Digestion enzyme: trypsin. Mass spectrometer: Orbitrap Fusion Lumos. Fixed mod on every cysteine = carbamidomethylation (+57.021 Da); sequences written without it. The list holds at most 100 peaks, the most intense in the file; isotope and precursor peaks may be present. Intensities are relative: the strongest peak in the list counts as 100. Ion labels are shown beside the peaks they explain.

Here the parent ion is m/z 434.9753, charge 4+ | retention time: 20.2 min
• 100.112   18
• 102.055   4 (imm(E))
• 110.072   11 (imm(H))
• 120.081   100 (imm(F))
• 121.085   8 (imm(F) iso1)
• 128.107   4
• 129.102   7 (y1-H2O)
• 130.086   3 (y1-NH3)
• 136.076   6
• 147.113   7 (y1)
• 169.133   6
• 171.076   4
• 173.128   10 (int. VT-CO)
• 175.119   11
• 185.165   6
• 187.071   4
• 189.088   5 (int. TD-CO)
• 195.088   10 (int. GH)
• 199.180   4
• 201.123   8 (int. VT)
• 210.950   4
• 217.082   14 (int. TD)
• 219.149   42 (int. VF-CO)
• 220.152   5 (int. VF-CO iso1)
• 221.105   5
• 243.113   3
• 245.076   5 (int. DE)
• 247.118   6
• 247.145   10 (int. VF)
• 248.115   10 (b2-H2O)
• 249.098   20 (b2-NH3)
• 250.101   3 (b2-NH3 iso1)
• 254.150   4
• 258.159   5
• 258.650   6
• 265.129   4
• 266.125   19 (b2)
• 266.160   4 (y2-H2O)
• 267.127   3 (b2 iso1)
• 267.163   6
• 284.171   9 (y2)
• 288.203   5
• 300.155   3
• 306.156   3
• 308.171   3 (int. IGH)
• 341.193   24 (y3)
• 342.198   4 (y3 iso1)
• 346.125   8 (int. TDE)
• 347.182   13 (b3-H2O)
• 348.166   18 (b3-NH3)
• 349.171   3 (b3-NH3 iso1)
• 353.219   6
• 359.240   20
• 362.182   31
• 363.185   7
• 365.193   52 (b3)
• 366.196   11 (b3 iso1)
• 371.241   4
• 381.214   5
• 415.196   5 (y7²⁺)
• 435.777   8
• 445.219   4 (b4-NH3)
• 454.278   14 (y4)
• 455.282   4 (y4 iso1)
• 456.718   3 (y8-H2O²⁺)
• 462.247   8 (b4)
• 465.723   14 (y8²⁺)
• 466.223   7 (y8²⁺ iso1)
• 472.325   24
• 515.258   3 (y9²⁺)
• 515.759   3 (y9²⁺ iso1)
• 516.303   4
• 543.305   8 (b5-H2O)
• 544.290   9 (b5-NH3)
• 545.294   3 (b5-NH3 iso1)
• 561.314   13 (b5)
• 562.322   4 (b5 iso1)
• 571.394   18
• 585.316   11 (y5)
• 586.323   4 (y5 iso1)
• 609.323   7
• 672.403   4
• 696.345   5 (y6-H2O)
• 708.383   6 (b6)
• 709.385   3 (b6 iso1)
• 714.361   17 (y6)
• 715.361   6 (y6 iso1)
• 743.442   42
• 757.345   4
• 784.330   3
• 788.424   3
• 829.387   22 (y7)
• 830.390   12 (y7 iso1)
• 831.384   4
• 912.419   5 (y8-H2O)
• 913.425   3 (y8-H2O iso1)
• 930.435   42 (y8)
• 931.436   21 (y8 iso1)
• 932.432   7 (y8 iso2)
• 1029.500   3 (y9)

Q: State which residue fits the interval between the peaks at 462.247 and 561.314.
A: The separation is 99.067, consistent with valine (V) at residue mass 99.068.

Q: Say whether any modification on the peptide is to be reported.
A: No.

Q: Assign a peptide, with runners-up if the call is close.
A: QHVPVFVTDEMIGHK
Match confidence: 99%

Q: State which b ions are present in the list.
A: b2, b3, b4, b5 and b6.